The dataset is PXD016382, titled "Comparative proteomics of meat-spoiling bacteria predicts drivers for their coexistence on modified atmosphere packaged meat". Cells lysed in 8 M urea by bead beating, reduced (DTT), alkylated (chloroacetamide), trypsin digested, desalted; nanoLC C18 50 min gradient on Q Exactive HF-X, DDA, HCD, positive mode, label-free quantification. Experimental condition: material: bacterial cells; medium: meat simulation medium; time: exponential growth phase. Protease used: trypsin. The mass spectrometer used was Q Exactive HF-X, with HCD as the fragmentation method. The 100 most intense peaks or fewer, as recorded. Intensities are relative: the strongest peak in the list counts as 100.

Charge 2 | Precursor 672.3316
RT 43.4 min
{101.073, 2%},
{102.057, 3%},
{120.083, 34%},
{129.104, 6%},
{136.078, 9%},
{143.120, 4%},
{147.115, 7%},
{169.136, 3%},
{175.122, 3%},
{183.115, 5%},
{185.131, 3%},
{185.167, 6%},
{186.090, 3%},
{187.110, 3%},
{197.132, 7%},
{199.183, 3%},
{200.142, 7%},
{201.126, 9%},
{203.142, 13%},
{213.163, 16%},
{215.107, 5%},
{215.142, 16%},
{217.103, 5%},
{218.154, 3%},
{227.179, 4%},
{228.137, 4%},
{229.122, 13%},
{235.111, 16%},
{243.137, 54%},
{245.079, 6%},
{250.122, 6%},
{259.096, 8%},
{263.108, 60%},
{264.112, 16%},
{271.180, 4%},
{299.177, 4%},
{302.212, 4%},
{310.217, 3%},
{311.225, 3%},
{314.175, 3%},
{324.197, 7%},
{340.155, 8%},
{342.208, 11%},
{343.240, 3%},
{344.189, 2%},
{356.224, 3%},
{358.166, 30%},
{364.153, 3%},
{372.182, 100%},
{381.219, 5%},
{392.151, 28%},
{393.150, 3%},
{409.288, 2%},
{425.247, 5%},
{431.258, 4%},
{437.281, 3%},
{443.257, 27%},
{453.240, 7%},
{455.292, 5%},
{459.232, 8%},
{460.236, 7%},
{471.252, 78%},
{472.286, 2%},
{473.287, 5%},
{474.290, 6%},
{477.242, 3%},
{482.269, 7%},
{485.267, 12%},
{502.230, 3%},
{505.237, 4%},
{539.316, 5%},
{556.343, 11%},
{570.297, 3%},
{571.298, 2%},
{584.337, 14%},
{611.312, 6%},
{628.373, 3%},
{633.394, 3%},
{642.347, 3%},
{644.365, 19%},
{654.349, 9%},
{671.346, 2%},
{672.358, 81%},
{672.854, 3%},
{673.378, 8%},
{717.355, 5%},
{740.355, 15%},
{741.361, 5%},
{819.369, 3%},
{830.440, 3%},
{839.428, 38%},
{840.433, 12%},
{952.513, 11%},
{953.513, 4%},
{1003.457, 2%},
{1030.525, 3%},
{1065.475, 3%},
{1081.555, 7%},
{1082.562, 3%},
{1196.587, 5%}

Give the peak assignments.
147.12: y1, 218.15: y2, 381.22: y3, 482.27: y4, 611.31: y5, 740.36: y6, 839.43: y7, 952.51: y8, 1081.56: y9, 1196.59: y10, 263.11: b2, 392.15: b3, 505.24: b4, 129.10: y1-H2O, 200.14: y2-H2O, 201.13: y2-NH3, 235.11: a2, 364.15: a3, 477.24: a4, 324.20: int. EIV-H2O, 340.16: int. DEI-H2O, 342.21: int. EIV, 358.17: int. DEI, 471.25: int. EIVE, 102.06: immonium E, 120.08: immonium F, 136.08: immonium Y, 264.11: b2 M+1, 741.36: y6 M+1, 840.43: y7 M+1, 953.51: y8 M+1, 1082.56: y9 M+1

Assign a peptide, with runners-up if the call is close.
#1 FDEIVEETYAK 99%

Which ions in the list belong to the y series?
y1, y2, y3, y4, y5, y6, y7, y8, y9 and y10.

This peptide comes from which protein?
Uncharacterized conserved protein (BTBSAS_20016, A0A2X0QHS7, Brochothrix thermosphacta), residues 113 to 123 (shared; other genes: 1).

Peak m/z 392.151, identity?
mz=392.151; ion=b3; description=the first 3 residues (FDE), charge 1+

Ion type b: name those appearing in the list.
b2, b3 and b4.